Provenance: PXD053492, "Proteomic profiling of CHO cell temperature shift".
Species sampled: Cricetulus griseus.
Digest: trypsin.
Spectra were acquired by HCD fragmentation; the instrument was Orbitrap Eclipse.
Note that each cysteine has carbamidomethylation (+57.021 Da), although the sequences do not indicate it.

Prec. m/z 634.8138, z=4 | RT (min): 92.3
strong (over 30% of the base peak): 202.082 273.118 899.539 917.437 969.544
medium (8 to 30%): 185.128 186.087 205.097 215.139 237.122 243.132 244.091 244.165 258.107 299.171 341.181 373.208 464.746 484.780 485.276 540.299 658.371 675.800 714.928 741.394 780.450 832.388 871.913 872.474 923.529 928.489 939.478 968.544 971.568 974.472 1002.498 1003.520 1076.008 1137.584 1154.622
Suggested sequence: SNAIFGLGLLAEHGGCPAQDHFPK (probable)
Mods: only the fixed ones | Elemental formula: C113H170N32O33S | Theoretical neutral mass: 2535.2329 Da | Precursor error: -2.7 ppm | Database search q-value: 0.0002 | Taxon: Cricetulus griseus | Observed mass: 2535.226 Da
Peak annotations:
mz,ion
244.165,y2
939.478,y8
675.800,y12^2
832.388,y15^2
917.437,y17^2
1002.498,y19^2
1076.008,y20^2
202.082,b2
273.118,b3
968.544,b10-18
969.544,b10-17
185.128,internal-AI
186.087,internal-NA
205.097,internal-FG
244.091,internal-QD
299.171,internal-NAI